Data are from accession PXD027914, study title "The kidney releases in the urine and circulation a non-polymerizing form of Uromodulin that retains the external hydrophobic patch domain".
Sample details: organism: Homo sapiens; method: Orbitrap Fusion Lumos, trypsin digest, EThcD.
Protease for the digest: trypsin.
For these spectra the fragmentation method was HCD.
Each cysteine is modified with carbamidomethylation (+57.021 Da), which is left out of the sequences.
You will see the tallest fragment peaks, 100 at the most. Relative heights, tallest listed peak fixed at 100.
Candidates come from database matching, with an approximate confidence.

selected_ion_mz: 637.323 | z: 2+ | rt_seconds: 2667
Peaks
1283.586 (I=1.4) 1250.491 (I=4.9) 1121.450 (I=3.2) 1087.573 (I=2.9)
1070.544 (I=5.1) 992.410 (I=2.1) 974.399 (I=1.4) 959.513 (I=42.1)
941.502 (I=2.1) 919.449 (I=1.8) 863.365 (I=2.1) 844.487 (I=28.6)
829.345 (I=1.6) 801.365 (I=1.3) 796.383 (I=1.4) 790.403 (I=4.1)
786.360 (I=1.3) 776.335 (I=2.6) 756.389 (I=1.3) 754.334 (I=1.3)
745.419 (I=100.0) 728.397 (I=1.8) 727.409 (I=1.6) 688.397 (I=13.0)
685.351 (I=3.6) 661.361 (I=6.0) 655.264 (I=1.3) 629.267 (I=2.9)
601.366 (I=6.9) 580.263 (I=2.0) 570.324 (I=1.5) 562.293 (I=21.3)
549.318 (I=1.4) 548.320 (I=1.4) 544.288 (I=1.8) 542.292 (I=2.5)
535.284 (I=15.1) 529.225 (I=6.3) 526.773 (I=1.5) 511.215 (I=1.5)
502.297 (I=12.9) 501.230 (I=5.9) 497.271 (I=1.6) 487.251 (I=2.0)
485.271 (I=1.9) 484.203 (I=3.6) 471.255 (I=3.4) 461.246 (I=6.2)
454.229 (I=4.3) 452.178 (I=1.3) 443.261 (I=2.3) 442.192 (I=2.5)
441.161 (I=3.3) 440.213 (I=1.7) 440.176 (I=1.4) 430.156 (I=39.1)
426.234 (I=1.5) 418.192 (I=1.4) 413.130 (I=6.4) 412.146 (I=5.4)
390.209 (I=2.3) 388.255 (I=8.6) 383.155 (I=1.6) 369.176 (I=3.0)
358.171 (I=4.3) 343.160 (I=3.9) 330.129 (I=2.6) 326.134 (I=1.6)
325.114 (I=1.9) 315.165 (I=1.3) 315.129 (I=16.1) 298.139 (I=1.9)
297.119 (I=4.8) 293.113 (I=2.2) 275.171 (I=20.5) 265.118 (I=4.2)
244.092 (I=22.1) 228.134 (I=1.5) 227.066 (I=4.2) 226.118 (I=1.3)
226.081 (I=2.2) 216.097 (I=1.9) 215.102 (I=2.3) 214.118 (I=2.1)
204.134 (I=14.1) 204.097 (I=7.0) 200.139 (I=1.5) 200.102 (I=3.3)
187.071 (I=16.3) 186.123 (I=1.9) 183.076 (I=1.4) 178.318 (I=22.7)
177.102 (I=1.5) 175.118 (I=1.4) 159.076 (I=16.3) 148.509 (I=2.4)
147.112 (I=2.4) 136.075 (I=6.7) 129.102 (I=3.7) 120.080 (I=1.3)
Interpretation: DAQDVGSVNIAGK, probability 0.99
Molecular formula: C52H88N16O21
Matched intensity: 71%
Backbone bonds with an ion: 11 of 12
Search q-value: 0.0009
Termini: one end was not made by the enzyme
Residues the ladder does not order: D1-A2
Annotated peaks: y1-H2O = 129.102 | y1 = 147.112 | a2 = 159.076 | y2-H2O = 186.123 | b2 = 187.071 | int. AQ = 200.102 | int. NI-CO = 200.139 | y2 = 204.134 | int. VN = 214.118 | int. DV = 215.102 | int. QD-CO = 216.097 | int. NI = 228.134 | int. QD = 244.092 | y3 = 275.171 | b3-H2O = 297.119 | b3 = 315.129 | int. QDV = 343.160 | int. GSVN = 358.171 | y4 = 388.255 | b4-H2O = 412.146 | b4-NH3 = 413.130 | b4 = 430.156 | y10-H2O²⁺ = 471.255 | y5-NH3 = 485.271 | a5 = 501.230 | y5 = 502.297 | b5-H2O = 511.215 | b5 = 529.225 | y11-H2O²⁺ = 535.284 | y11²⁺ = 544.288 | y6 = 601.366 | b7-H2O = 655.264 | y7 = 688.397 | y8-H2O = 727.409 | y8-NH3 = 728.397 | y8 = 745.419 | b8-H2O = 754.334 | y9 = 844.487 | y10-H2O = 941.502 | y10 = 959.513 | y11-NH3 = 1070.544 | y11 = 1087.573